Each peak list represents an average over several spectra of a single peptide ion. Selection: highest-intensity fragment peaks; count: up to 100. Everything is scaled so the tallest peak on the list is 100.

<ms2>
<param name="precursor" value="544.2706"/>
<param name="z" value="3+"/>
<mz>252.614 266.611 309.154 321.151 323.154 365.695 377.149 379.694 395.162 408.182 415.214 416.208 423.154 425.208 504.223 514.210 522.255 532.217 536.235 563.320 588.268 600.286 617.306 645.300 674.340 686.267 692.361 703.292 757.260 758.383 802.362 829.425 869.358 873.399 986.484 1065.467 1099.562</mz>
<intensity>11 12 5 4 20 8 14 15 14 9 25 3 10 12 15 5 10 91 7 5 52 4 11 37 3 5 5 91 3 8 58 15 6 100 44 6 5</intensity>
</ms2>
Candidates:
1. HEQHLLAVDYSYR | confident, 99%
Modifications: none
Calculated monoisotopic mass: 1629.7900 Da
Bond coverage: 8 of 12
Peak labels:
425.208	y3
588.268	y4
703.292	y5
802.362	y6
873.399	y7
986.484	y8
1099.562	y9
395.162	b3
532.217	b4
266.611	b4²⁺
645.300	b5
323.154	b5²⁺
758.383	b6
379.694	b6²⁺
829.425	b7
415.214	b7²⁺
522.255	b9²⁺
321.151	y2-NH3
408.182	y3-NH3
686.267	y5-NH3
377.149	b3-H2O
514.210	b4-H2O
504.223	a4
617.306	a5

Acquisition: Material from Zea mays was analysed. Fragmentation | CID.